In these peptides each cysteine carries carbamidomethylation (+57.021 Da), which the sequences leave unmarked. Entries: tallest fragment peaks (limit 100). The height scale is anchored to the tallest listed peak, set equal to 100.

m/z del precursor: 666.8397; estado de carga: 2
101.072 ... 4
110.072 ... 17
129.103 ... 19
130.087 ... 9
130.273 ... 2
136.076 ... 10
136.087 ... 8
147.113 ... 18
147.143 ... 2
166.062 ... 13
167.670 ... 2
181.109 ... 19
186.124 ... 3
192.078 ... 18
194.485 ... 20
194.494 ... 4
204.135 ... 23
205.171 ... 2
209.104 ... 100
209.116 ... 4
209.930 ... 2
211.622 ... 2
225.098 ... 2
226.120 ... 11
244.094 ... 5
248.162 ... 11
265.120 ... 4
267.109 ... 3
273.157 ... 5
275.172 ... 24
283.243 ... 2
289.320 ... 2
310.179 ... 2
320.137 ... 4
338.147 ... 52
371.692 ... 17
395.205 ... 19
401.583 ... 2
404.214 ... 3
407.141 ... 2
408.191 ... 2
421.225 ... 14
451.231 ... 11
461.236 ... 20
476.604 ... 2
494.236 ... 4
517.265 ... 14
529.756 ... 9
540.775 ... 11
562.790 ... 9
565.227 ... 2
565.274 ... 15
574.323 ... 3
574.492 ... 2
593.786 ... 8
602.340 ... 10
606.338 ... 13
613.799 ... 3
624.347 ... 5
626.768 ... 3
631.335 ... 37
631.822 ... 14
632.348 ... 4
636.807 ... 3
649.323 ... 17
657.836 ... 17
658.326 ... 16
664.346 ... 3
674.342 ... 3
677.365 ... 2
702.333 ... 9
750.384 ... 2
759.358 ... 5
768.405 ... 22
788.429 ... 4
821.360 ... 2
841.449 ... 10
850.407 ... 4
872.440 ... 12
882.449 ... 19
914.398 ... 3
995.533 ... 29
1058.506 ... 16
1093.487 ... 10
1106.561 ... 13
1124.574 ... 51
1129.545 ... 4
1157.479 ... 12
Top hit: AHEINHGIGQ(+0.98)AGK (very strong)
PTMs: deamidation on Q10
Monoisotopic mass: 1331.6582 Da
Matched intensity: 60%
Bond coverage: 11 of 12
Species: Homo sapiens
Residues whose order the peaks leave open: A1-H2
Fragment matches: 110.072 imm(H), 129.103 y1-18, 130.087 y1-17, 147.113 y1, 181.109 a2, 186.124 y2-18, 204.135 y2, 209.104 b2, 267.109 internal HE, 275.172 y3, 320.137 b3-18, 338.147 b3, 404.214 y4, 451.231 b4, 461.236 y5, 494.236 internal HEIN, 529.756 b10^2, 562.790 y11^2, 565.274 b5, 574.323 y6, 593.786 b12^2, 657.836 precursor-18^2, 658.326 precursor-17^2, 674.342 a6, 702.333 b6, 759.358 b7, 768.405 y8, 872.440 b8, 882.449 y9, 995.533 y10, 1058.506 b10, 1106.561 y11-18, 1124.574 y11, 1129.545 b11

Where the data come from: The sample analysed here came from Homo sapiens. These are HCD spectra.